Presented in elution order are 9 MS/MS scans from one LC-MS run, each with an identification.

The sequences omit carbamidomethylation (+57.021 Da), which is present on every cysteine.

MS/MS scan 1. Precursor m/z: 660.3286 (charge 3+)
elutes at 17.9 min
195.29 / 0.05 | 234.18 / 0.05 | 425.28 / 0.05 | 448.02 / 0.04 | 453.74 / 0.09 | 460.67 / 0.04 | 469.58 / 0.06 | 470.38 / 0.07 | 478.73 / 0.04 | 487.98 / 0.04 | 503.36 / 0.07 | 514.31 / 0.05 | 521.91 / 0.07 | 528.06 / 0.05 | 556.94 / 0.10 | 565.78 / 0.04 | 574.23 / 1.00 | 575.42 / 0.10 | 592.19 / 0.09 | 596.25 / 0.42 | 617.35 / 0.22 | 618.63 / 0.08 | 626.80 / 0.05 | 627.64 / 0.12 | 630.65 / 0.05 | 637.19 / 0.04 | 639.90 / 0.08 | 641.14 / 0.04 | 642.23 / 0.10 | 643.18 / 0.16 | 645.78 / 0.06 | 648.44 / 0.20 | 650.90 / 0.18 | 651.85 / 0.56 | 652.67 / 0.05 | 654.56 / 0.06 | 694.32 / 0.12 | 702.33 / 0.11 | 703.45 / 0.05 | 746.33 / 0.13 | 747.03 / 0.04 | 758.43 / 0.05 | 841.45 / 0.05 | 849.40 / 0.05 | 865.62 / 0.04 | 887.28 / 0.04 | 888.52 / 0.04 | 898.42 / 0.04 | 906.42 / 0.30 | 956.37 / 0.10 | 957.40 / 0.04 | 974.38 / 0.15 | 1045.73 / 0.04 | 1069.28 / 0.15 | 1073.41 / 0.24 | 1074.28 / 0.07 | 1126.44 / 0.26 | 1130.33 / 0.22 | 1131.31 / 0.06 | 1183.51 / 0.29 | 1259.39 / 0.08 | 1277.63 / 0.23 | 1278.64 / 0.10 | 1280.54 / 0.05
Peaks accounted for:
574.23 → y5
702.33 → y6 +K
849.40 → y7 +F
425.28 → y7++
906.42 → y8 +G
453.74 → y8++
503.36 → y9++ +V
746.33 → y14++
617.35 → y17+++ +TTR
887.28 → b8
974.38 → b9 +S
1073.41 → b10 +V
565.78 → b11++ +G
1277.63 → b12 +F
956.37 → b9-H2O
478.73 → b9-H2O++
556.94 → b11-H2O++
694.32 → b13-H2O++
596.25 → b17-H2O+++
575.42 → y5 isotope
1074.28 → b10 isotope
1278.64 → b12 isotope
Match: ETTRPSNTSVGFKPNMGR
Match confidence: 90%
PTMs: none
Share of listed intensity explained: 49%
Bond coverage: 8 of 17

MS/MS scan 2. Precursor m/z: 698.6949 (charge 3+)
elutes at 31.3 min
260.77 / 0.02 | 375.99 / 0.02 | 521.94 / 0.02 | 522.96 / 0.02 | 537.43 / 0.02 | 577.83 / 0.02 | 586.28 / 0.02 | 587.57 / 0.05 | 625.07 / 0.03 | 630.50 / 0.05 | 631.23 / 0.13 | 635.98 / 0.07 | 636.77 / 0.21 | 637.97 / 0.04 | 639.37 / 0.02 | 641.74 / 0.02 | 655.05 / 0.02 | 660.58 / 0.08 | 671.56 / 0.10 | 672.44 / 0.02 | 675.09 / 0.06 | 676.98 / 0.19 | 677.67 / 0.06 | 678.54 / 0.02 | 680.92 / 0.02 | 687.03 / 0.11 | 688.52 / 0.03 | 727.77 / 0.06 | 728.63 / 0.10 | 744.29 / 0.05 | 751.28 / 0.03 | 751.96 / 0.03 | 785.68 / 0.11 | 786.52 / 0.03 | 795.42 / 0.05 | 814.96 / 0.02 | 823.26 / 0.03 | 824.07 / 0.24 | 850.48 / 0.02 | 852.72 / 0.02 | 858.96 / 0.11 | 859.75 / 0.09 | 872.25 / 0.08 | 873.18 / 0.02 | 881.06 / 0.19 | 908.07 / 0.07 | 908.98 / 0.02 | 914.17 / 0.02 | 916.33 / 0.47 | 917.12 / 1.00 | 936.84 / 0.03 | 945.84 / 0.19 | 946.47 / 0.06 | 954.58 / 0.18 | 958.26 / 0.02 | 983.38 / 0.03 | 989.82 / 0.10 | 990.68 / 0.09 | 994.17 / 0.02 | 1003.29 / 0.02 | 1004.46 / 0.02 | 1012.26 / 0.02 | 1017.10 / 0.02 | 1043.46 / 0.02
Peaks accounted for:
795.42 → y14++
824.07 → y15++ +G
881.06 → y16++ +N
954.58 → y17++ +F
636.77 → y17+++
1012.26 → y18++ +D
945.84 → b17++ or y17-H2O++
Match: ADFNGSELQKMELGKIEGK
Match confidence: 99%
PTMs: none
Share of listed intensity explained: 21%
Bond coverage: 5 of 18

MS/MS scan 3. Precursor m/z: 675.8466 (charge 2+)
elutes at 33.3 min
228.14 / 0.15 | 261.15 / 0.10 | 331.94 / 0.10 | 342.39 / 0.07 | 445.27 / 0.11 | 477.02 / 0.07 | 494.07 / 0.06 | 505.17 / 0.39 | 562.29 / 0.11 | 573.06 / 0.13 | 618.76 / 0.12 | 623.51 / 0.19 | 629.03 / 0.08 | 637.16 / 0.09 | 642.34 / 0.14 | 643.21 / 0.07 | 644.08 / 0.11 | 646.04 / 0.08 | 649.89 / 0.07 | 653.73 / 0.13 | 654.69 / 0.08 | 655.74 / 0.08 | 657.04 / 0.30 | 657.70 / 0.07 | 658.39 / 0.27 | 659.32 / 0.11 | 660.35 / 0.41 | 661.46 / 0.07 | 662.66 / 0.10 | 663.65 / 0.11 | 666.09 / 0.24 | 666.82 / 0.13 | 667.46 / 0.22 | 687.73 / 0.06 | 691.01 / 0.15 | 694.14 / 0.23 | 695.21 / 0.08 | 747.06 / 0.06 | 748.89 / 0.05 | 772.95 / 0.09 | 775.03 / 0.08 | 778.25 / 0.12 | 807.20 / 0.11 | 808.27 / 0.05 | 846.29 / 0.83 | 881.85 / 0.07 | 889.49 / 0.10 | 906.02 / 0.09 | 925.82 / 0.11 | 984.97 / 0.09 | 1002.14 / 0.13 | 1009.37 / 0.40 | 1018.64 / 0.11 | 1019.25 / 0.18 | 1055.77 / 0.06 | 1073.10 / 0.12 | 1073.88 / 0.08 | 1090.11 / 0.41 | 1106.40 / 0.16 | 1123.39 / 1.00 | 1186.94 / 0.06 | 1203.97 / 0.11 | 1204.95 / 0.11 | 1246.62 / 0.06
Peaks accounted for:
261.15 → y2 +NK
331.94 → y3 +A
445.27 → y4 +I
573.06 → y5 +Q
660.35 → y6 +S
846.29 → y7 +W
1009.37 → y8 +Y
1123.39 → y9 +N
562.29 → y9++
618.76 → y10++ +L
228.14 → b2 +NL
505.17 → b4 +NY
691.01 → b5 +W
778.25 → b6 +S
1019.25 → b8 +QI
1090.11 → b9 +A
1106.40 → y9-NH3
477.02 → a4
666.82 → parent-H2O++
661.46 → y6 isotope
Match: NLNYWSQIANK
Match confidence: 99%
PTMs: none
Share of listed intensity explained: 52%
Bond coverage: 9 of 10

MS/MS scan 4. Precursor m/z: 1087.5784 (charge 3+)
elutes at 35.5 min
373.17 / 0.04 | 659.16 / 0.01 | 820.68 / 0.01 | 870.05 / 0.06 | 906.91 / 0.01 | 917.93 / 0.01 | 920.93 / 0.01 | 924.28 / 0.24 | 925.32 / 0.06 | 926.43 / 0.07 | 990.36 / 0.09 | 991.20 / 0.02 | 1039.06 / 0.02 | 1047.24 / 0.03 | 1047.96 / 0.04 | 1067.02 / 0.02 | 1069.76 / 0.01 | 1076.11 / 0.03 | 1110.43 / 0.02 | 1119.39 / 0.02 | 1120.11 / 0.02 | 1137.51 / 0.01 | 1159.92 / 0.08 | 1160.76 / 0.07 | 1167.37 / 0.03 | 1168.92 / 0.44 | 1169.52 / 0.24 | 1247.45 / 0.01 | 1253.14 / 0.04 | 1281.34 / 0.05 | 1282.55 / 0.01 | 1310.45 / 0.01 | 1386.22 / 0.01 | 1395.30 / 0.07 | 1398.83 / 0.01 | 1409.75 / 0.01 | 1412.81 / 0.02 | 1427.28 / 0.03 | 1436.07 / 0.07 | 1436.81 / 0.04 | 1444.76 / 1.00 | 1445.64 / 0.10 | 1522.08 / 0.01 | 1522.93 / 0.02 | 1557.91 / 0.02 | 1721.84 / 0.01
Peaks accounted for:
373.17 → y3 +PEK
924.28 → y9
1167.37 → y12 +GSV
1281.34 → y13 +N
870.05 → b16++
926.43 → b17++ +L
990.36 → b18++ +Q
1047.96 → b19++ +N
1076.11 → b20++ +G
1168.92 → b22++ +SV
1253.14 → b24++ +PA
1395.30 → b27++ +NGL
1444.76 → b28++ +V
1159.92 → b22-H2O++
925.32 → y9 isotope
Match: KALAM[Oxidation]AFDKQAYADVVLQNGSVPANGLVPEK
Match confidence: 90%
PTMs: oxidation on M5
Share of listed intensity explained: 72%
Bond coverage: 9 of 30

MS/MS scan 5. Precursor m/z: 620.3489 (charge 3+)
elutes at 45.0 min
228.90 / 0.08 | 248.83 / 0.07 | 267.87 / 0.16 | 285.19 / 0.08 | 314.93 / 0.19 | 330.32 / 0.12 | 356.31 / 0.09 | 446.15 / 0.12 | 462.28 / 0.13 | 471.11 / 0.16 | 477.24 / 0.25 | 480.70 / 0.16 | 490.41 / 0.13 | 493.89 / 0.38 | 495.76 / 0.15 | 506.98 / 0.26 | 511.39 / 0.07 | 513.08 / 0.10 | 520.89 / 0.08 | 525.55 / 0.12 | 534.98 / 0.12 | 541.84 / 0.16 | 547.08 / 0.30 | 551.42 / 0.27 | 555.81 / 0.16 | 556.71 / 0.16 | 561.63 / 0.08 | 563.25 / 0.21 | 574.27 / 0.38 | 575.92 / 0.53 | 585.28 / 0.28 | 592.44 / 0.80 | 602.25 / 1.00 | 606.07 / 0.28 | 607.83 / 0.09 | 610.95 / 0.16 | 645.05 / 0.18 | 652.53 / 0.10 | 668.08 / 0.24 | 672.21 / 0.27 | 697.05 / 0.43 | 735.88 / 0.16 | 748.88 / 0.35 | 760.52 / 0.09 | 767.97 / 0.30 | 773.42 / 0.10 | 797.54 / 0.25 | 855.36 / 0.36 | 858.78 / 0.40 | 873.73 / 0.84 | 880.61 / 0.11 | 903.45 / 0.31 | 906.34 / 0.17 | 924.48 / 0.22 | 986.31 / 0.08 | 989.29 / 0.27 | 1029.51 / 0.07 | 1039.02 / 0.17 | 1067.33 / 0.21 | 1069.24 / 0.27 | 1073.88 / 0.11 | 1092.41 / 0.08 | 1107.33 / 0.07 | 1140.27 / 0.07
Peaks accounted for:
610.95 → y10++
773.42 → y13++ +PID
551.42 → b10++
607.83 → b11++ +I
493.89 → y8++ or b9++
873.73 → y7 or b8
Match: GKKPIDAYLDIEDLIR
Match confidence: 99%
PTMs: none
Share of listed intensity explained: 13%
Bond coverage: 4 of 15

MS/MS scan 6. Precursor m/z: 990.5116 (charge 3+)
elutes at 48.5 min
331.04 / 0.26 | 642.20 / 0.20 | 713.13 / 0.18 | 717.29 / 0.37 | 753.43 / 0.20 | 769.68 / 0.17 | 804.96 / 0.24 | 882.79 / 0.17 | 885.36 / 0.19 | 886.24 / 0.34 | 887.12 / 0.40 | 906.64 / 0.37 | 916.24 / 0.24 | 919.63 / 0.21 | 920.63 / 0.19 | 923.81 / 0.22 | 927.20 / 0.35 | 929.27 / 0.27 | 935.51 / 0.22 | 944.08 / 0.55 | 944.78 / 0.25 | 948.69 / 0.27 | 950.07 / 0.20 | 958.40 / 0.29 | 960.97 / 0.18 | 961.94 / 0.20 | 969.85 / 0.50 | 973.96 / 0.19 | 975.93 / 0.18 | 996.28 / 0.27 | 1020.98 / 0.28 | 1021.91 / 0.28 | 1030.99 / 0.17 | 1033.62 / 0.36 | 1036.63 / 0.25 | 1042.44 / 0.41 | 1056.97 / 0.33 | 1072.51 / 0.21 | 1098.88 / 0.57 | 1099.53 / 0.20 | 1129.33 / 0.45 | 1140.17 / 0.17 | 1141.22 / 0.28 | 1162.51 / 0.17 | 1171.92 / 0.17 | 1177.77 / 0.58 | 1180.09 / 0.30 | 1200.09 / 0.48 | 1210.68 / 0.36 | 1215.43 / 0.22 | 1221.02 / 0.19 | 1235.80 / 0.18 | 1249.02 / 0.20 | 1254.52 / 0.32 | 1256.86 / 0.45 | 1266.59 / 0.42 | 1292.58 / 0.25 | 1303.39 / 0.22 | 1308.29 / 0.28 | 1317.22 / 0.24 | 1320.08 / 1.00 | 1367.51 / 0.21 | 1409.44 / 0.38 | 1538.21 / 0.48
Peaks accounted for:
331.04 → y3 +LAK
919.63 → y9
1021.91 → y19++
1072.51 → y20++ +T
1129.33 → y21++ +I
1256.86 → y24++ +IAA
1292.58 → y25++ +A
642.20 → b7
1099.53 → b21++
1320.08 → b26++
886.24 → b18-H2O++
1254.52 → b25-H2O++
Match: TGDIAIAAITSCTNTSNPYVM[Oxidation]LSAGLLAK
Match confidence: 90%
PTMs: oxidation on M21
Share of listed intensity explained: 22%
Bond coverage: 9 of 28

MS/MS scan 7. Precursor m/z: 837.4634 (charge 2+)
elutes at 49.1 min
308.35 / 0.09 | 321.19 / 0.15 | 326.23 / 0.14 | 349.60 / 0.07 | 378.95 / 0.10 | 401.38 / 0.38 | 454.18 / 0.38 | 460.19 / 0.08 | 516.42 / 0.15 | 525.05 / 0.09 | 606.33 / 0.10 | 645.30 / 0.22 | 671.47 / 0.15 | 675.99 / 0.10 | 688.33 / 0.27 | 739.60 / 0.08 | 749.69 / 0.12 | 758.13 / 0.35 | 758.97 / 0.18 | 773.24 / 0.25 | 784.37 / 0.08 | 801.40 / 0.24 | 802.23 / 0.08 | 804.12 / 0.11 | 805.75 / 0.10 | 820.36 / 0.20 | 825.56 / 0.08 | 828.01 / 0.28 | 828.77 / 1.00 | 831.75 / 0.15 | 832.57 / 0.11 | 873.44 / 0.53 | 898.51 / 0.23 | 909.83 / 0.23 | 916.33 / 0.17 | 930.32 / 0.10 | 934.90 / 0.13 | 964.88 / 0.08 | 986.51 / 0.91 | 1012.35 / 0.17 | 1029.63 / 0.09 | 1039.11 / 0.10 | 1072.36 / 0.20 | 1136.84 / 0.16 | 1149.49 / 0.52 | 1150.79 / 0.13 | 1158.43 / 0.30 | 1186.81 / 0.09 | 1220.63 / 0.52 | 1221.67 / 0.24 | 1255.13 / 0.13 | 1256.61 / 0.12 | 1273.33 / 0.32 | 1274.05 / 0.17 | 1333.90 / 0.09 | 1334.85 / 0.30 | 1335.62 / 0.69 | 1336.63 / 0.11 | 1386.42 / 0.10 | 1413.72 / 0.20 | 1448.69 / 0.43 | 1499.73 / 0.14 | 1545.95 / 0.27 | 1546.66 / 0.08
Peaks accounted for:
645.30 → y5
873.44 → y7 +DI
986.51 → y8 +L
1149.49 → y9 +Y
1220.63 → y10 +A
1335.62 → y11 +D
1448.69 → y12 +I
454.18 → b4
688.33 → b6 +AY
801.40 → b7 +L
916.33 → b8 +D
1029.63 → b9 +I
1158.43 → b10 +E
1499.73 → b13 +DLI
321.19 → b3-H2O
784.37 → b7-NH3
898.51 → b8-H2O
1256.61 → b11-NH3
401.38 → y3 or b7++
828.77 → parent-H2O++
802.23 → b7 isotope
1221.67 → y10 isotope
1336.63 → y11 isotope
Match: KPIDAYLDIEDLIR
Match confidence: 99%
PTMs: none
Share of listed intensity explained: 56%
Bond coverage: 10 of 13

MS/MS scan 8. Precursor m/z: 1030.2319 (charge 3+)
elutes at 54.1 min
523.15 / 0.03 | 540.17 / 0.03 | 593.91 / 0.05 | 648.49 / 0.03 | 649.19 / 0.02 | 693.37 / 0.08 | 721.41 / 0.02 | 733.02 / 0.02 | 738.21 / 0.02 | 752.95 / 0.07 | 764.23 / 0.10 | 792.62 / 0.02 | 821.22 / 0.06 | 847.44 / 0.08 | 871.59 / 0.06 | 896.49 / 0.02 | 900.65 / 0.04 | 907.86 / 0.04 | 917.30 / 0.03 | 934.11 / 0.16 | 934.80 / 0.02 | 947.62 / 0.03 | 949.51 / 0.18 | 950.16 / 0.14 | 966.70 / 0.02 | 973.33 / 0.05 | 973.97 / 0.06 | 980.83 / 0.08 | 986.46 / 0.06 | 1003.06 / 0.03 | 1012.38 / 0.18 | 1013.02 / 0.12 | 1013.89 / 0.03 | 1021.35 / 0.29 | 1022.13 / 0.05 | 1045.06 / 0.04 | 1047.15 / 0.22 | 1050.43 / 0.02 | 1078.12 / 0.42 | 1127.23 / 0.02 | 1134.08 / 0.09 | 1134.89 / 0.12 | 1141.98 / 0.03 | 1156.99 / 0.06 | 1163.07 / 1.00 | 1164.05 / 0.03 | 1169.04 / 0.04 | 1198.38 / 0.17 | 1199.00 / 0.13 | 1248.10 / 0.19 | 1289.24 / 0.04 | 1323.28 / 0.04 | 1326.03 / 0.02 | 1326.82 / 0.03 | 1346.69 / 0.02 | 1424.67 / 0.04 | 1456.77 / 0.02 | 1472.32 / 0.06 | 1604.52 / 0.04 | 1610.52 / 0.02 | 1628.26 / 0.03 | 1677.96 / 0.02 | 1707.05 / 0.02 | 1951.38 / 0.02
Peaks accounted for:
752.95 → y6
1021.35 → y18++
1078.12 → y19++ +I
1134.89 → y20++ +I
1163.07 → y21++ +G
1198.38 → y22++ +A
1248.10 → y23++ +V
950.16 → y27+++
693.37 → b8
764.23 → b9 +A
821.22 → b10 +G
934.11 → b11 +I
1346.69 → b15
1610.52 → y14-H2O
1012.38 → y18-H2O++
Match: VAAPVGVVAGIIPTTNPTSTTIFKAMICMK
Match confidence: 90%
PTMs: only the fixed ones
Share of listed intensity explained: 57%
Bond coverage: 9 of 29

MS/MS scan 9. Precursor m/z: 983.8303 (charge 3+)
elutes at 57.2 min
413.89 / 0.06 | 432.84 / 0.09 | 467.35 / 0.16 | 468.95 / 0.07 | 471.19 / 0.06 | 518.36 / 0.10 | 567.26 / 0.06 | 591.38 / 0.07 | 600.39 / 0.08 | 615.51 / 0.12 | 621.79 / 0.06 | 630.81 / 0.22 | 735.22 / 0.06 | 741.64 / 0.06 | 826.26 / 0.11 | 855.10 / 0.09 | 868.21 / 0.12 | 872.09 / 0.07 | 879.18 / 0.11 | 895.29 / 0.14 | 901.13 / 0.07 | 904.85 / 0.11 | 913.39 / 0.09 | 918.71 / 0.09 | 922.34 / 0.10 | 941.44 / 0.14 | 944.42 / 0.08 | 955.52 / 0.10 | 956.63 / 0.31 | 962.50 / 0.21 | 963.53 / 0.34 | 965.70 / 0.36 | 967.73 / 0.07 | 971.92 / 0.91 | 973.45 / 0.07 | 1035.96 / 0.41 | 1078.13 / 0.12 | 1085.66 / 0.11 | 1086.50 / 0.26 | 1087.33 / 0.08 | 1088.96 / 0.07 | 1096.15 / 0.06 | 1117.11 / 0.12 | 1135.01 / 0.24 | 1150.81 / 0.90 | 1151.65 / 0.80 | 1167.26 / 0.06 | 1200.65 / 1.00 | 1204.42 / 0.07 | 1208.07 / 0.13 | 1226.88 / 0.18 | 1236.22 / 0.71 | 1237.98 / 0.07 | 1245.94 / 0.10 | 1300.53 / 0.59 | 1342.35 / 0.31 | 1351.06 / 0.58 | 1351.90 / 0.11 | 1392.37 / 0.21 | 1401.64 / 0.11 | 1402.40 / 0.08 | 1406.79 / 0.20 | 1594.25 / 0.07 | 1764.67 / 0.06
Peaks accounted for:
600.39 → y5
826.26 → y7 +PE
413.89 → y7++
941.44 → y8 +D
471.19 → y8++
621.79 → y11++ +GMI
735.22 → y13++ +LI
922.34 → y17++
1035.96 → y19++ +DL
1086.50 → y20++ +T
1150.81 → y21++ +E
1200.65 → y22++ +V
1236.22 → y23++ +A
1300.53 → y24++ +E
1351.06 → y25++ +T
901.13 → y25+++
1401.64 → y26++ +T
879.18 → b8
741.64 → b14++
1764.67 → b17 +LIG
1342.35 → y25-H2O++
Match: M[Oxidation]TTEAVETDLVFAGLIGMIDPERPEAK
Match confidence: 99%
PTMs: oxidation on M1
Share of listed intensity explained: 46%
Bond coverage: 15 of 26

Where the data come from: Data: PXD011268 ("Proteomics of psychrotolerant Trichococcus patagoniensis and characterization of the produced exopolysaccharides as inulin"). The sample under study is from Trichococcus patagoniensis. The sample: strain: DSM 18806T; material: cells; treatment: growth at 30 °C; extract: French press lysate, in-gel tryptic digest; fraction: gel slice a. The sample was digested using trypsin. Instrument: LTQ Orbitrap; fragmentation: CID. Fragment tolerance: 0.5 m/z.